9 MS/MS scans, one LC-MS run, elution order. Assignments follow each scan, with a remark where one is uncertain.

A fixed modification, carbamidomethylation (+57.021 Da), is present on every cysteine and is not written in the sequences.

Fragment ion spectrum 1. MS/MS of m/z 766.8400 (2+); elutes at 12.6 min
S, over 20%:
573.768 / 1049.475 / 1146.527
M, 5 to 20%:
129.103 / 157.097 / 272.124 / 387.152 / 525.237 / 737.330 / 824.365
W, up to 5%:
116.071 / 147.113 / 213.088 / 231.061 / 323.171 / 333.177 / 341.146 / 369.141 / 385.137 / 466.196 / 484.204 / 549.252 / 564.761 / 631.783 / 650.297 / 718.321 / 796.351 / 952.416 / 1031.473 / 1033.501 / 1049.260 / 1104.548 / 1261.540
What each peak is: 147.113 -> y1 | 333.177 -> y3 | 549.252 -> y5 | 650.297 -> y6 | 737.330 -> y7 | 824.365 -> y8 | 952.416 -> y9 | 1049.475 -> y10 | 525.237 -> y10^2+ | 1146.527 -> y11 | 573.768 -> y11^2+ | 157.097 -> b2 | 272.124 -> b3 | 387.152 -> b4 | 484.204 -> b5 | 796.351 -> b8 | 1031.473 -> y10-H2O | 564.761 -> y11-H2O^2+ | 369.141 -> b4-H2O | 466.196 -> b5-H2O | 129.103 -> a2 | 213.088 -> internal DP | 231.061 -> internal DD | 323.171 -> internal PPQ
Matches:
1. GVDDPPQSSTSEGEK - confident, 99%
PTMs: none; Theoretical neutral mass: 1531.6638 Da; Explained intensity: 95%; Protein: Molecular chaperone prefoldin subunit 2 (NEZAVI_LOCUS2855, A0A9P0EBL2); Residues: 127-141; Organism: Nezara viridula; Residues whose order the peaks leave open: G1-V2, S11-E12, G13-E14

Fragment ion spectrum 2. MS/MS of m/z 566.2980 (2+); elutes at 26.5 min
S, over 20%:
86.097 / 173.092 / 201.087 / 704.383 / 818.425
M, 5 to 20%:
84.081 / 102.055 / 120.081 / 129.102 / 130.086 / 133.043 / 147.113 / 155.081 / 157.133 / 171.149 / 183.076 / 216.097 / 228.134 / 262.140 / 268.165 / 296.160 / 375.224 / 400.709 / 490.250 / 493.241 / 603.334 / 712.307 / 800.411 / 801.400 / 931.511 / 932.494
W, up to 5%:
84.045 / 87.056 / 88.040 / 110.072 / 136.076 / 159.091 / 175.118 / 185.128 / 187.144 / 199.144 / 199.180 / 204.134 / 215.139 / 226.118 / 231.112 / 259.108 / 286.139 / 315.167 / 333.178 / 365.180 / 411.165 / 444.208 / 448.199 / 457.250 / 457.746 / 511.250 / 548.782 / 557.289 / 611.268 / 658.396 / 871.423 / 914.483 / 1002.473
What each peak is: 147.113 -> y1 | 262.140 -> y2 | 375.224 -> y3 | 490.250 -> y4 | 603.334 -> y5 | 704.383 -> y6 | 818.425 -> y7 | 931.511 -> y8 | 201.087 -> b2 | 129.102 -> y1-H2O | 130.086 -> y1-NH3 | 800.411 -> y7-H2O | 801.400 -> y7-NH3 | 400.709 -> y7-H2O^2+ | 914.483 -> y8-NH3 | 457.250 -> y8-H2O^2+ | 457.746 -> y8-NH3^2+ | 183.076 -> b2-H2O | 296.160 -> b3-H2O | 511.250 -> b5-H2O | 102.055 -> a1 | 173.092 -> a2 | 557.289 -> precursor-H2O^2+ | 157.133 -> internal AI-CO | 185.128 -> internal AI | 187.144 -> internal TL-CO | 215.139 -> internal TL | 216.097 -> internal NT | 228.134 -> internal IN | 444.208 -> internal NTLD | 84.045 -> E-H2O immonium | 84.081 -> K-NH3 immonium | 86.097 -> L/I immonium | 87.056 -> N immonium | 88.040 -> D immonium
Matches:
1. EAINTLDLDK - confident, 99%
PTMs: none; Theoretical neutral mass: 1130.5819 Da; Explained intensity: 77%; Protein: Tudor domain-containing protein (NEZAVI_LOCUS7669, A0A9P0H9R6); Residues: 210-219; Organism: Nezara viridula; Residues whose order the peaks leave open: E1-A2

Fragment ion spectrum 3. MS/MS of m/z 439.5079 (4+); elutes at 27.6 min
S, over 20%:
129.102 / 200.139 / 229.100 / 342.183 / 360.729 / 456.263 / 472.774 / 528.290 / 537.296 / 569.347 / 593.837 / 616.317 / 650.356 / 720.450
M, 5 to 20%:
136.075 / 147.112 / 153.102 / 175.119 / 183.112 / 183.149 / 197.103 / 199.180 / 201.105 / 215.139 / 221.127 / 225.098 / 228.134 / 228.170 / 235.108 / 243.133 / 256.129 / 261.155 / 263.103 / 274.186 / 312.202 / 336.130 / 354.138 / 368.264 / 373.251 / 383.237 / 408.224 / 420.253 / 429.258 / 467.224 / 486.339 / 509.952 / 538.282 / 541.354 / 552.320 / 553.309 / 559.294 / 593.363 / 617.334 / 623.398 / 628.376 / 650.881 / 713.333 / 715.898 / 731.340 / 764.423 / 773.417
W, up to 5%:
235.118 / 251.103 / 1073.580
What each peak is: 175.119 -> y1 | 274.186 -> y2 | 373.251 -> y3 | 486.339 -> y4 | 623.398 -> y5 | 312.202 -> y5^2+ | 720.450 -> y6 | 360.729 -> y6^2+ | 429.258 -> y7^2+ | 472.774 -> y8^2+ | 1073.580 -> y9 | 537.296 -> y9^2+ | 593.837 -> y10^2+ | 715.898 -> y12^2+ | 764.423 -> y13^2+ | 509.952 -> y13^3+ | 228.170 -> b2 | 456.263 -> b4 | 569.347 -> b5 | 528.290 -> y9-H2O^2+ | 552.320 -> b5-NH3 | 541.354 -> a5 | 197.103 -> internal SH-CO | 201.105 -> internal PM-CO | 215.139 -> internal IE-CO | 225.098 -> internal SH | 229.100 -> internal PM | 235.118 -> internal HP | 243.133 -> internal IE | 336.130 -> internal ESH-H2O | 342.183 -> internal PMI | 354.138 -> internal ESH | 467.224 -> internal IESH
Matches:
1. KVPMIIESHPHLVVR - confident, 99%
PTMs: none; Theoretical neutral mass: 1754.0025 Da; Explained intensity: 63%; Protein: Uncharacterized protein (NEZAVI_LOCUS11039, A0A9P0MP64); Residues: 3627-3641; Organism: Nezara viridula; Residues whose order the peaks leave open: K1-V2

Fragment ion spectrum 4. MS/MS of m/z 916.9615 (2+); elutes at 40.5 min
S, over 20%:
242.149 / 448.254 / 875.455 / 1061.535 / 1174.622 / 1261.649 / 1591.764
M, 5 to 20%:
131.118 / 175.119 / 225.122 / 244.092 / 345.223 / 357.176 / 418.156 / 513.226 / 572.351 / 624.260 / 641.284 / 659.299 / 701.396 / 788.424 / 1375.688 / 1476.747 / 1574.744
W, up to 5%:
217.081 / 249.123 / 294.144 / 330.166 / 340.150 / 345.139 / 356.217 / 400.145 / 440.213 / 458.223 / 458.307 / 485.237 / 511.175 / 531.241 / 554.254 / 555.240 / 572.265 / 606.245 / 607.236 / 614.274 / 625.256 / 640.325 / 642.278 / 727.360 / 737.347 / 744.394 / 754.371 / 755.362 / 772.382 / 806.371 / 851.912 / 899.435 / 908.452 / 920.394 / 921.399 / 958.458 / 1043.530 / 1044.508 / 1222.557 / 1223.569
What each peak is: 175.119 -> y1 | 345.223 -> y3 | 458.307 -> y4 | 572.351 -> y5 | 701.396 -> y6 | 788.424 -> y7 | 875.455 -> y8 | 1061.535 -> y9 | 1174.622 -> y10 | 1261.649 -> y11 | 1375.688 -> y12 | 1476.747 -> y13 | 1591.764 -> y14 | 242.149 -> b2 | 357.176 -> b3 | 458.223 -> b4 | 572.265 -> b5 | 659.299 -> b6 | 772.382 -> b7 | 958.458 -> b8 | 1043.530 -> y9-H2O | 1044.508 -> y9-NH3 | 1574.744 -> y14-NH3 | 225.122 -> b2-NH3 | 340.150 -> b3-NH3 | 440.213 -> b4-H2O | 554.254 -> b5-H2O | 555.240 -> b5-NH3 | 641.284 -> b6-H2O | 754.371 -> b7-H2O | 755.362 -> b7-NH3 | 908.452 -> precursor-NH3^2+ | 217.081 -> internal DT | 244.092 -> internal QD | 345.139 -> internal QDT | 418.156 -> internal DTNS
Matches:
1. LQDTNSIWSSENLGLR - confident, 99%
PTMs: none; Theoretical neutral mass: 1831.9064 Da; Explained intensity: 80%; Protein: Family 31 glucosidase KIAA1161 (NEZAVI_LOCUS15008, A0A9P0HS96); Residues: 458-473; Organism: Nezara viridula; Residues whose order the peaks leave open: L1-Q2, G14-L15

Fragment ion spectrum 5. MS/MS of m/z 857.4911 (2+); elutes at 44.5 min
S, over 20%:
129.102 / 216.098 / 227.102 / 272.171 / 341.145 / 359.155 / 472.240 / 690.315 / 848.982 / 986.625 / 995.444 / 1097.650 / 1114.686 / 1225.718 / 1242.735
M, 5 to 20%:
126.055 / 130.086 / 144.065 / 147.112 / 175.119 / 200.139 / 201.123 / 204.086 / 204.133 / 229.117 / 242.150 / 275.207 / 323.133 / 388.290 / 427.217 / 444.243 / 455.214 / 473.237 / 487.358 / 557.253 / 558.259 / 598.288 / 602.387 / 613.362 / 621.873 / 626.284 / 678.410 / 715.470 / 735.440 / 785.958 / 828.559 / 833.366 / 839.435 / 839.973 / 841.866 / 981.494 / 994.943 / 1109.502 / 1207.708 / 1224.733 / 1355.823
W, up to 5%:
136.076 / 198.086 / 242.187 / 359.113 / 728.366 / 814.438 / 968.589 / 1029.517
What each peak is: 147.112 -> y1 | 275.207 -> y2 | 388.290 -> y3 | 487.358 -> y4 | 602.387 -> y5 | 715.470 -> y6 | 828.559 -> y7 | 986.625 -> y9 | 1114.686 -> y10 | 1242.735 -> y11 | 621.873 -> y11^2+ | 1355.823 -> y12 | 678.410 -> y12^2+ | 735.440 -> y13^2+ | 785.958 -> y14^2+ | 144.065 -> b1 | 359.155 -> b3 | 472.240 -> b4 | 728.366 -> b6 | 129.102 -> y1-H2O | 130.086 -> y1-NH3 | 1097.650 -> y10-NH3 | 1224.733 -> y11-H2O | 1225.718 -> y11-NH3 | 613.362 -> y11-NH3^2+ | 227.102 -> b2-H2O | 341.145 -> b3-H2O | 455.214 -> b4-NH3 | 981.494 -> b9-H2O | 444.243 -> a4 | 848.982 -> precursor-NH3^2+ | 198.086 -> internal TN-H2O | 201.123 -> internal LD-CO | 216.098 -> internal TN | 229.117 -> internal LD | 242.150 -> internal IQ | 242.187 -> internal LK
Matches:
1. (ac)-TTNIQQGTLLDVLKK - confident, 99%
PTMs: acetylation on the N-terminus; Theoretical neutral mass: 1712.9673 Da; Explained intensity: 72%; Protein: Tropomyosin (NEZAVI_LOCUS12627, A0A9P0HK91); Residues: 2-16; Organism: Nezara viridula; Residues whose order the peaks leave open: G7-T8

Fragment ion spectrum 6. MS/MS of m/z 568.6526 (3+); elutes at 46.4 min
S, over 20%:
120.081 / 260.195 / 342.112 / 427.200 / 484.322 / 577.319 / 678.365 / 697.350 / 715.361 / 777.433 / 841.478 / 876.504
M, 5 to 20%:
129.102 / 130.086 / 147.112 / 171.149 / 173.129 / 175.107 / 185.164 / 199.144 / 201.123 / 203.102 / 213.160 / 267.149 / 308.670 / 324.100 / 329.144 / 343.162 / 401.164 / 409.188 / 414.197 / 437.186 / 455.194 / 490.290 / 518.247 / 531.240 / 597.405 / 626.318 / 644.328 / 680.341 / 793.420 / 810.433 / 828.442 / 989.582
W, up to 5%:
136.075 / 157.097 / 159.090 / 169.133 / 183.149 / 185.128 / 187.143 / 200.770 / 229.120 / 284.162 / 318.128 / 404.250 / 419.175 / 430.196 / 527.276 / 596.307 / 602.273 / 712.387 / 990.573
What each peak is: 147.112 -> y1 | 260.195 -> y2 | 490.290 -> y4 | 577.319 -> y5 | 678.365 -> y6 | 777.433 -> y7 | 876.504 -> y8 | 989.582 -> y9 | 203.102 -> b2 | 531.240 -> b5 | 644.328 -> b6 | 715.361 -> b7 | 828.442 -> b8 | 129.102 -> y1-H2O | 130.086 -> y1-NH3 | 284.162 -> b3-H2O | 626.318 -> b6-H2O | 697.350 -> b7-H2O | 810.433 -> b8-H2O | 175.107 -> a2 | 171.149 -> internal VV-CO | 173.129 -> internal TV-CO | 185.128 -> internal IA | 185.164 -> internal IV-CO | 199.144 -> internal VV | 201.123 -> internal TV | 213.160 -> internal IV | 229.120 -> internal DI | 318.128 -> internal STE | 329.144 -> internal VND | 343.162 -> internal NDI | 414.197 -> internal NDIA | 419.175 -> internal TSTE | 430.196 -> internal TVND
Matches:
1. TTVNDIAIVVTSTEIK - confident, 99%
PTMs: none; Theoretical neutral mass: 1702.9353 Da; Explained intensity: 65%; Protein: limulus clotting factor C (NEZAVI_LOCUS14981, A0A9P0MWT7); Residues: 117-132; Organism: Nezara viridula; Residues whose order the peaks leave open: V3-D5, T13-E14

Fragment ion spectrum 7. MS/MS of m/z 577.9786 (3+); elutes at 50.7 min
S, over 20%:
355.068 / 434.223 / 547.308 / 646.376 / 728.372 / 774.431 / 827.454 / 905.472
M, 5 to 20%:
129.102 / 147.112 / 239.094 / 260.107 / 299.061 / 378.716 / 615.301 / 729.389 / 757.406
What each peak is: 147.112 -> y1 | 434.223 -> y4 | 547.308 -> y5 | 646.376 -> y6 | 774.431 -> y7 | 905.472 -> y8 | 615.301 -> b5 | 728.372 -> b6 | 827.454 -> b7 | 129.102 -> y1-H2O | 757.406 -> y7-NH3 | 378.716 -> y7-H2O^2+ | 260.107 -> internal MQ
Matches:
1. KEIDEIVMQVLASEK - confident, 99%
PTMs: none; Theoretical neutral mass: 1730.9124 Da; Explained intensity: 82%; Protein: Upstream activation factor subunit spp27 (NEZAVI_LOCUS12681, A0A9P0HLK7); Residues: 47-61; Organism: Nezara viridula; Residues whose order the peaks leave open: K1-E5, A12-E14

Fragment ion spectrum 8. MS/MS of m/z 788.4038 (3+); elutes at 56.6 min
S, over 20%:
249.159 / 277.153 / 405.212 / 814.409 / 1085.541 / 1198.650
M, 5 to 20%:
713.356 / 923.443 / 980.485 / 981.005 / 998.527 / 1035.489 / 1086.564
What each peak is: 713.356 -> y6 | 814.409 -> y7 | 998.527 -> y9 | 1085.541 -> y10 | 1198.650 -> y11 | 923.443 -> y17^2+ | 277.153 -> b2 | 405.212 -> b3 | 249.159 -> a2
Matches:
1. YIQLNDSSMIISALTSHLNDK - fairly confident, 90%
PTMs: none; Theoretical neutral mass: 2362.1839 Da; Explained intensity: 85%; Protein: Glutaredoxin domain-containing protein (NEZAVI_LOCUS5183, A0A9P0EIA2); Residues: 170-190; Organism: Nezara viridula; Residues whose order the peaks leave open: Y1-I2, N5-I10, A13-L14, S16-K21

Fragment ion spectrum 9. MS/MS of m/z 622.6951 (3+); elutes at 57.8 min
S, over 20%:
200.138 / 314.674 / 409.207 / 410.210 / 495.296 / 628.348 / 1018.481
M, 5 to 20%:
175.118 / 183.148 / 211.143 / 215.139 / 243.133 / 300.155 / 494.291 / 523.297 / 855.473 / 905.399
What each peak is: 175.118 -> y1 | 628.348 -> y6 | 314.674 -> y6^2+ | 855.473 -> y8 | 300.155 -> b3 | 494.291 -> b5-H2O
Matches:
1. LDAVLLLSSVNLPGGELR - tentative, 60%

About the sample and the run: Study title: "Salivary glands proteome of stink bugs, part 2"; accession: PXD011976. Derived from Nezara viridula. Sample conditions: material: salivary glands; sex and stage: mature female; extract: soluble protein extract, trypsin digest. For digestion, trypsin was used. Instrument: Q Exactive Plus.